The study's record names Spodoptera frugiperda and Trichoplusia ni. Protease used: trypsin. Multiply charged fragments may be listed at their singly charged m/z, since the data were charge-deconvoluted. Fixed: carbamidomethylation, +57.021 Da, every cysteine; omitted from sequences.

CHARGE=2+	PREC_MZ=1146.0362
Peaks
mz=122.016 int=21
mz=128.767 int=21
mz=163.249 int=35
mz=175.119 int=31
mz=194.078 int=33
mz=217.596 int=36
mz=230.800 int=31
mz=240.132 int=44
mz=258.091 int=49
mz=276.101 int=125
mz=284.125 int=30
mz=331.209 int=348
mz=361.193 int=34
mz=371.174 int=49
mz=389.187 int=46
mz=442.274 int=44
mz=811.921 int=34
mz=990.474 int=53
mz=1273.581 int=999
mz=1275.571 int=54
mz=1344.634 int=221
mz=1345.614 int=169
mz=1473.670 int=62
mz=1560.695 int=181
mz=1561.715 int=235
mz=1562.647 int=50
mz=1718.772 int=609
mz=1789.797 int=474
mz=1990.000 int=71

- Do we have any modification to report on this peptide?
  Nope.

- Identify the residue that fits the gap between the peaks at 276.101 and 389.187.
  The residue mass of leucine or isoleucine (L/I) is 113.084, which matches the gap of 113.086.

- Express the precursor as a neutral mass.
  2290.058 Da, found by subtracting 1.00728 from the m/z and multiplying the difference by 2.

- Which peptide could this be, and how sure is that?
  MGSLLAGTSEAPGEYFFSDGVR
Est. probability: 99%

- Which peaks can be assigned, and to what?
  y1 175.119, b3-H2O 258.091, b3 276.101, internal-PGE 284.125, y3 331.209, a4 361.193, b4-H2O 371.174, b4 389.187, y8 990.474, y11 1273.581, y12 1344.634, y13 1473.670, y14 1560.695, y16 1718.772, y17 1789.797

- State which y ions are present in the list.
  y1, y3, y8, y11, y12, y13, y14, y16 and y17.